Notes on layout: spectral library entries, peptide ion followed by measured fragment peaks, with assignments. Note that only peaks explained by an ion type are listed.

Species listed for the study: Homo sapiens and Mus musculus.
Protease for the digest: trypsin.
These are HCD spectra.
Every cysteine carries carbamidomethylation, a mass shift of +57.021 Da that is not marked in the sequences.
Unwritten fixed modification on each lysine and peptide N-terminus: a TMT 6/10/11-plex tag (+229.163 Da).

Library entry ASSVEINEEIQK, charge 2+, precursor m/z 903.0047
230.169;999 whole tag
273.211;208 a1
301.206;274 b1
376.275;558 y1
388.239;211 b2
447.273;94 a3
475.270;340 b3
504.334;372 y2
546.343;148 a4
574.338;262 b4
617.418;244 y3
675.382;108 a5
703.381;686 b5
746.460;143 y4
816.466;203 b6
875.500;123 y5
894.492;138 parent-17^2
930.507;103 b7
989.544;225 y6
1059.550;167 b8
1188.591;315 b9
1231.670;118 y8
1301.674;115 b10
1429.729;78 b11
1504.800;74 y11
Match probability: 99%

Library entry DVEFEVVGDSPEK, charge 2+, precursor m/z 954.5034
120.080;171 imm(F)
230.170;930 whole tag
345.197;666 b1
376.275;562 y1
416.271;169 a2
444.263;167 b2
545.314;160 a3
573.307;714 b3
602.370;485 y3
689.402;874 y4
692.382;176 a4
720.375;332 b4
821.421;172 a5
849.416;999 b5
861.448;447 y6
948.484;573 b6
960.516;360 y7
1047.553;252 b7
1219.597;352 b9
Match probability: 99%

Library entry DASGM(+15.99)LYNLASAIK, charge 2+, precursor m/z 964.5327
136.076;145 imm(Y)
230.169;917 whole tag
345.196;392 b1
376.274;999 y1
416.236;197 b2
489.360;307 y2
503.262;162 b3
560.291;203 b4
560.393;181 y3
643.325;312 b5-64
647.424;316 y4
707.323;180 b5
718.466;210 y5
756.404;176 b6-64
820.395;165 b6
919.475;171 b7-64
932.528;171 parent-64^2
945.591;203 y7
1033.515;256 b8-64
Match probability: 99%

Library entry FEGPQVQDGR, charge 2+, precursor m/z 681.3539
158.092;97 y1-17
175.119;94 y1
215.113;71 y2-17
226.118;63 PQ internal
230.170;496 whole tag
232.140;999 y2
283.140;52 GPQ internal
330.140;47 y3-17
347.166;48 y3
349.243;136 a1
377.238;203 b1
458.200;36 y4-17
475.225;41 y4
478.286;81 a2
506.280;300 b2
563.302;239 b3
660.349;32 b4
672.352;35 parent-18^2
672.842;42 parent-17^2
760.416;93 a5
788.412;272 b5
799.403;74 y7
856.425;290 y8
859.483;63 a6
887.479;118 b6
985.466;118 y9
1015.533;43 b7
1130.564;210 b8
Match probability: 99%